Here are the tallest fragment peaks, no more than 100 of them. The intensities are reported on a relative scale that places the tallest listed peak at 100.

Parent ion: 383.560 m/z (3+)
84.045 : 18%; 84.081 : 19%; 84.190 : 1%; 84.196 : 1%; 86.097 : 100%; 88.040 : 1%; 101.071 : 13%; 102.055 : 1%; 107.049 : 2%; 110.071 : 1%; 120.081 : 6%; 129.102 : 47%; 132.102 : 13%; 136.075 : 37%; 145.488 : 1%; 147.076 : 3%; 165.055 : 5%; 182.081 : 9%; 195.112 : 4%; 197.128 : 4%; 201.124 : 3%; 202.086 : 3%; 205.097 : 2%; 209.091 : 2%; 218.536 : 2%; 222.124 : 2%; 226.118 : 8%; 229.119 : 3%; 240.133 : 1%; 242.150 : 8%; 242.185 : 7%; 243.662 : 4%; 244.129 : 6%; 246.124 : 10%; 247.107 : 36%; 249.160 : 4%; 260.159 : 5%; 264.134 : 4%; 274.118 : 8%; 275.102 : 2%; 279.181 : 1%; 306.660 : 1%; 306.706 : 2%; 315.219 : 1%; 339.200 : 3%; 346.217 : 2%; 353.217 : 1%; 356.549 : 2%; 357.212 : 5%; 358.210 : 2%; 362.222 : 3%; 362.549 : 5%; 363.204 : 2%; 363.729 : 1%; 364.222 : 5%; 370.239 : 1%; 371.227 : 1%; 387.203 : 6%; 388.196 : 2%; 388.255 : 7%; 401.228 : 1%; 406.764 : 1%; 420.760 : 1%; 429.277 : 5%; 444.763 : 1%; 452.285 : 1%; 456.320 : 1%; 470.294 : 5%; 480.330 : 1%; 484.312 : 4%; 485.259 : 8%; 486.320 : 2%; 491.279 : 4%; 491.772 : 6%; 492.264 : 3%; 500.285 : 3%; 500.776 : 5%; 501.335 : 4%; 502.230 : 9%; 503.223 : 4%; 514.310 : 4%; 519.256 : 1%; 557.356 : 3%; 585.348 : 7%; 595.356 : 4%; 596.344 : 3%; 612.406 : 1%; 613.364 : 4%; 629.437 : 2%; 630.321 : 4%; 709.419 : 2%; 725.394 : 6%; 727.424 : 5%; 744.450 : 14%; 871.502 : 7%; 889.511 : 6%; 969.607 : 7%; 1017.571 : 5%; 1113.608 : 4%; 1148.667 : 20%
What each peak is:
- 86.097: imm L/I
- 136.075: imm Y
- 1148.667: precursor
- 84.081: imm K-NH3
- 84.045: imm Q-NH3
- 744.450: y6
- 101.071: a1
- 132.102: y1
- 502.230: b4-H2O
- 274.118: b2-H2O
- 242.150: y2-H2O
- 388.255: y3
- 242.185: internal-KL
- 871.502: b7-H2O
- 244.129: internal-DK
- 889.511: b7
- 387.203: b3-H2O
- 500.776: b8-NH3++
- 357.212: internal-LDK
- 364.222: y6-NH3++
- 727.424: y6-NH3
- 1017.571: b8
- 429.277: y7++
- 470.294: internal-LDKL
- 260.159: y2
- 630.321: b5-H2O
- 501.335: y4
- 484.312: y4-NH3
- 264.134: a2
- 229.119: internal-LD
- 500.285: b8-H2O++
- 201.124: internal-LD-CO
- 275.102: b2-NH3
- 629.437: y5
- 306.706: y5-NH3++
- 612.406: y5-NH3
- 371.227: y3-NH3
- 363.729: y6-H2O++
- 315.219: y5++
- 88.040: imm D
- 420.760: y7-NH3++
Possible peptides: {"QYLDKLKQL": "99%"}
PTMs: none; Molecular formula: C53H89N13O15; Calculated monoisotopic mass: 1147.6601 Da; Explained intensity: 59%; Source protein: Mediator of RNA polymerase II transcription subunit 15 (MED15, Q96RN5); Location: 531-539; Precursor neutral mass: 1147.658 Da; Stretches of unproven order: Q1-Y2

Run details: The sample analysed here came from Homo sapiens. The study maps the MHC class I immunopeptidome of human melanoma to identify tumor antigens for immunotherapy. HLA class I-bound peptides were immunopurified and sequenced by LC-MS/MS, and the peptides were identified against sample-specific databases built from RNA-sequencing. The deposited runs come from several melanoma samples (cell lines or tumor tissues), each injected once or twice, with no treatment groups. Recorded for this sample: extract: MHC class I immunoprecipitated peptides. Was there a digestion step? No, the peptides were measured without protease treatment. Source instrument: orbitrap.